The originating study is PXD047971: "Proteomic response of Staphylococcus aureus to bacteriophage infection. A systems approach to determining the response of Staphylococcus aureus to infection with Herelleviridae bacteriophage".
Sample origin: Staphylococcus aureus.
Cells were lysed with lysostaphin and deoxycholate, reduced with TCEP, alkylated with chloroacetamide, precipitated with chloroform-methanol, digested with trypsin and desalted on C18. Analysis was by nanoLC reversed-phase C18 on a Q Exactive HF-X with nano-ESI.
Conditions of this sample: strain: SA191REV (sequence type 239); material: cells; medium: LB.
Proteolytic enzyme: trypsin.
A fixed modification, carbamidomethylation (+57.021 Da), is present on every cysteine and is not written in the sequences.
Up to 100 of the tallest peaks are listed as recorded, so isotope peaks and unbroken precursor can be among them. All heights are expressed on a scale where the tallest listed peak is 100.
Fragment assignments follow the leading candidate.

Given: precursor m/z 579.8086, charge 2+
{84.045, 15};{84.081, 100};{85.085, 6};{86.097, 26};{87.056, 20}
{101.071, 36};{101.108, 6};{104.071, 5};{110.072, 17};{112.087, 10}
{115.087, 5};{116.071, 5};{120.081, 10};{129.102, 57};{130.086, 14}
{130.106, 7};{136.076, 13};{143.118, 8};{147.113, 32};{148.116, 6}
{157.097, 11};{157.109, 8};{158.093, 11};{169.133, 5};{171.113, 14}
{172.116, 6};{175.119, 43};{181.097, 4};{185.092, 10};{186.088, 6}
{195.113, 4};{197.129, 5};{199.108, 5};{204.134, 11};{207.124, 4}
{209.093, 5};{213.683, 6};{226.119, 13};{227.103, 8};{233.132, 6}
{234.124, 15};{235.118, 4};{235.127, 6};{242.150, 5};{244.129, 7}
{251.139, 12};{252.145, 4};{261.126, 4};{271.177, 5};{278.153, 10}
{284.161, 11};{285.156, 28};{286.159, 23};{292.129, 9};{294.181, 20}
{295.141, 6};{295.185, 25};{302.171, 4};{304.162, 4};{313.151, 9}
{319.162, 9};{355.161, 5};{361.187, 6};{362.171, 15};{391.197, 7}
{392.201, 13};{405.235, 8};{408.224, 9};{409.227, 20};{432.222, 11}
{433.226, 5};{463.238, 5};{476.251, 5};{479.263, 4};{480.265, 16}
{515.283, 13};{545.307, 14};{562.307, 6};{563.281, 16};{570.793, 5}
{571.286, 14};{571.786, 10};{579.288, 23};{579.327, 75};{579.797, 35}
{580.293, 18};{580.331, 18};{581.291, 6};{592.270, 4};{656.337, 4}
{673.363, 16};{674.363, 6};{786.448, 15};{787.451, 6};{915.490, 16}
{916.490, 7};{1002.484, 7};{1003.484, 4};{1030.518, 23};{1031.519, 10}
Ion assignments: 84.05 imm E-H2O, 84.08 imm K-NH3, 85.09 imm K-NH3 isotope, 86.10 imm L/I, 101.07 imm Q, 101.11 a1+, 112.09 imm R-NH3, 157.11 y1-H2O+, 158.09 y1-NH3+, 175.12 y1+, 226.12 b2-H2O+, 227.10 b2-NH3+, 235.12 b4-NH3++, 244.13 b2+, 304.16 y2+, 355.16 b3-H2O+, 432.22 y3+, 433.23 y3+ isotope, 545.31 y4+, 656.34 y5-NH3+, 673.36 y5+, 674.36 y5+ isotope, 786.45 y6+, 787.45 y6+ isotope, 915.49 y7+, 916.49 y7+ isotope, 1030.52 y8+, 1031.52 y8+ isotope
Leading candidate: KDELQIQER, 99%
Modified residues: none | Formula: C48H83N15O18 | Theoretical neutral mass: 1157.6041 Da | Precursor mass error: -1.2 ppm | Backbone bonds with an ion: 8 of 8 | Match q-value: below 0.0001